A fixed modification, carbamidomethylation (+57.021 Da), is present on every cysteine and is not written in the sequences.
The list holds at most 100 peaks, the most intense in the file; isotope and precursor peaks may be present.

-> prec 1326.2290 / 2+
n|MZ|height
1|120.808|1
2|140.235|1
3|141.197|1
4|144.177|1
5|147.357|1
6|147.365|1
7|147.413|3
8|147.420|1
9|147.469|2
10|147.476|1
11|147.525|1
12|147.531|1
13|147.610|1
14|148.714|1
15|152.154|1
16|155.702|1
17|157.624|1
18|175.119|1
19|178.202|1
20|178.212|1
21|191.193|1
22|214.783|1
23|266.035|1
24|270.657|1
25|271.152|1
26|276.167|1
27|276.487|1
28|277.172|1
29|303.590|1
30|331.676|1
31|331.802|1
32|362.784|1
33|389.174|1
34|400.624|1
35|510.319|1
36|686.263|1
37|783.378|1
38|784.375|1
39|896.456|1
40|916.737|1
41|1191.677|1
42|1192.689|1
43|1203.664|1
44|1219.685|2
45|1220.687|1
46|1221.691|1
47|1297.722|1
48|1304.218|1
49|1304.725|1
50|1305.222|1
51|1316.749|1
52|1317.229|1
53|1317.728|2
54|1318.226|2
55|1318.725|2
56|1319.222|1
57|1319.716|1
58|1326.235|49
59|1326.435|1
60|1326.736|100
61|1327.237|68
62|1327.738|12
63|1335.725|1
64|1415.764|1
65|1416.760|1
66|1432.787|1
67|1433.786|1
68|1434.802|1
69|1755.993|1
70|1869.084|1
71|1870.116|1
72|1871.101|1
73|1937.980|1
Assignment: RNPNATELPLLPPPPSLPTIGAETR, 90%
Elemental formula: C118H195N33O36 | Theoretical neutral mass: 2650.4442 Da | Mass error: -0.3 ppm | Intensity explained: 93% | Bonds covered: 7 of 24 | Protein: Histone-lysine N-methyltransferase SETD5 (SETD5, Q9C0A6) | Residues the ladder does not order: R1-N2, P3-E7, P9-L11, P13-E23
Peaks accounted for: y1 +R 175.119; y2 +T 276.167; y13 1335.725; y14 +P 1432.787; y17 +PLL 1755.993; y18 +L 1869.084; b2 +RN 271.152; b7 783.378; b8 +L 896.456; b11 +PLL 1219.685; b12 +P 1316.749; y14-NH3 1415.764; p-H2O++ 1317.229; p-NH3++ 1317.728; p++ 1326.235; y2 isotope 277.172; b7 isotope 784.375; b11 isotope 1220.687; b11 2nd isotope 1221.691; p-NH3++ isotope 1318.226; p-NH3++ 2nd isotope 1318.725; p-NH3++ 3rd isotope 1319.222; p++ isotope 1326.736; p++ 2nd isotope 1327.237; p++ 3rd isotope 1327.738; y14-NH3 isotope 1416.760; y14 isotope 1433.786

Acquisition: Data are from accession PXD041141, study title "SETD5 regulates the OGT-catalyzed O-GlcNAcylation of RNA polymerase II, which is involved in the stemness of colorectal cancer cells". Sample from Homo sapiens. Sample details: material: cells; genotype: overexpression of Flag-tagged SETD5 and OGT; treatment: Thiamet-G (OGA inhibitor); extract: anti-FLAG immunoprecipitation, SETD5 gel band in-gel tryptic digest. Digestion of the proteins employed trypsin. Fragment spectra were generated by HCD and measured on Orbitrap Fusion Lumos.